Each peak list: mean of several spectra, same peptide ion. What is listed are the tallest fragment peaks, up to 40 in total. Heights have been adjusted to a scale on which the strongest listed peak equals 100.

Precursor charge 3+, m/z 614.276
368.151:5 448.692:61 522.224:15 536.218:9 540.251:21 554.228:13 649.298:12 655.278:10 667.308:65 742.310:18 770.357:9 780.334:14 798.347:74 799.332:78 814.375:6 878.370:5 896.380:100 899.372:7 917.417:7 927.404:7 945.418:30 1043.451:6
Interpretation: EHTWLMFPGSDMFSR, probability 0.99
Molecular formula: C83H117N21O23S2
Calculated mass: 1839.8073 Da
Backbone bonds with an ion: 9 of 14
Residues whose order the peaks leave open: E1-T3, M12-R15
Identified fragments: 896.380 -> y8, 799.332 -> y7, 798.347 -> b6, 667.308 -> b5, 448.692 -> y8++, 945.418 -> b7, 540.251 -> y4, 742.310 -> y6, 522.224 -> y9++, 780.334 -> b6-H2O, 554.228 -> b4, 649.298 -> b5-H2O, 655.278 -> y5, 536.218 -> b4-H2O, 770.357 -> a6, 927.404 -> b7-H2O, 917.417 -> a7, 1043.451 -> y9, 878.370 -> y8-H2O, 368.151 -> b3

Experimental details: Taxonomy: Zea mays. Fragmented using CID.